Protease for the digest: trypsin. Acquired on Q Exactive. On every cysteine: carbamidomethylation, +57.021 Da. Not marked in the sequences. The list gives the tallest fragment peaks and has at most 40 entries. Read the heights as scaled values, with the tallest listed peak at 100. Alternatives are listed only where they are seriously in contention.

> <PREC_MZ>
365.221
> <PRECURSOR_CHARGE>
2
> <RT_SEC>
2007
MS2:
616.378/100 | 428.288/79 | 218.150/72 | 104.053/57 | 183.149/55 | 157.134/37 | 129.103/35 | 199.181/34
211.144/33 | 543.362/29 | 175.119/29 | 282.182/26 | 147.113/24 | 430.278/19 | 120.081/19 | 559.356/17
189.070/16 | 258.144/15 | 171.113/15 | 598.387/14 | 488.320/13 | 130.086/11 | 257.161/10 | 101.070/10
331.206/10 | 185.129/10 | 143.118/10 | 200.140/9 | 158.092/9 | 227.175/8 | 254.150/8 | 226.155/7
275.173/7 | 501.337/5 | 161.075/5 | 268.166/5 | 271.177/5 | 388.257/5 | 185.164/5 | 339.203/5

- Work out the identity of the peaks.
  147.113 [y1 +K] | 218.150 [y2 +A] | 428.288 [y4 +PI] | 598.387 [y6 +GI] | 189.070 [b2 +MG] | 129.103 [y1-H2O] | 130.086 [y1-NH3] | 200.140 [y2-H2O] | 161.075 [a2] | 268.166 [internal GIP] | 282.182 [internal PIA] | 104.053 [imm. M]

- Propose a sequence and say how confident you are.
  MGIPIAK - 98%

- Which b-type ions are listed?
  b2.

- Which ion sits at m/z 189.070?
  For m/z 189.070, the assignment is b2: the first 2 residues (MG), charge 1+.

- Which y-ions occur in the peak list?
  y1, y2, y4 and y6.

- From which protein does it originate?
  Transposase (putative) YhgA-like domain-containing protein (HMPREF9195_00095, A0AA87NSU3, Treponema medium), residues 275 to 281.